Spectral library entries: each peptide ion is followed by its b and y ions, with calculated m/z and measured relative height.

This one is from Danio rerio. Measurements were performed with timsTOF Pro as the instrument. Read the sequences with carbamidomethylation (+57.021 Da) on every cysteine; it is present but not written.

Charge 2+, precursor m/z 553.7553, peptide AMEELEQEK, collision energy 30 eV
276.155 | 75.7 = y2
332.127 | 12.2 = b3
404.214 | 55.4 = y3
461.170 | 100.0 = b4
533.257 | 48.7 = y4
646.341 | 58.1 = y5
775.383 | 98.6 = y6
904.426 | 83.8 = y7

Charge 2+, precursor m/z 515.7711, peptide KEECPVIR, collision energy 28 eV
258.145 | 40.9 = b2
288.203 | 28.2 = y2
387.187 | 30.0 = b3
387.271 | 69.1 = y3
484.324 | 76.4 = y4
547.218 | 26.4 = b4
644.271 | 10.0 = b5
644.355 | 100.0 = y5
743.339 | 9.1 = b6
773.397 | 69.1 = y6
902.440 | 89.1 = y7

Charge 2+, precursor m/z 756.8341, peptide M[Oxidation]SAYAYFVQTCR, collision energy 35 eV
306.112 | 14.5 = b3
335.150 | 23.9 = y2
436.197 | 45.3 = y3
469.175 | 17.6 = b4
540.212 | 34.0 = b5
564.256 | 100.0 = y4
663.324 | 80.5 = y5
703.276 | 28.3 = b6
810.393 | 98.1 = y6
973.456 | 60.4 = y7
1044.493 | 42.1 = y8
1207.557 | 8.2 = y9

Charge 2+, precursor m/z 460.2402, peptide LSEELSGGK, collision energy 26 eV
204.134 | 53.0 = y2
261.156 | 59.7 = y3
330.166 | 16.4 = b3
348.188 | 100.0 = y4
459.209 | 53.0 = b4
461.272 | 78.4 = y5
572.293 | 41.8 = b5
590.314 | 51.5 = y6
719.357 | 15.7 = y7
806.389 | 70.9 = y8

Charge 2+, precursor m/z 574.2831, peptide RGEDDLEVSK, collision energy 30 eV
234.145 | 77.6 = y2
333.213 | 21.5 = y3
458.199 | 33.6 = b4
462.256 | 55.1 = y4
573.226 | 67.3 = b5
575.340 | 64.5 = y5
686.310 | 100.0 = b6
690.367 | 23.4 = y6
805.394 | 58.9 = y7
815.353 | 79.4 = b7
914.421 | 61.7 = b8
1001.453 | 16.8 = b9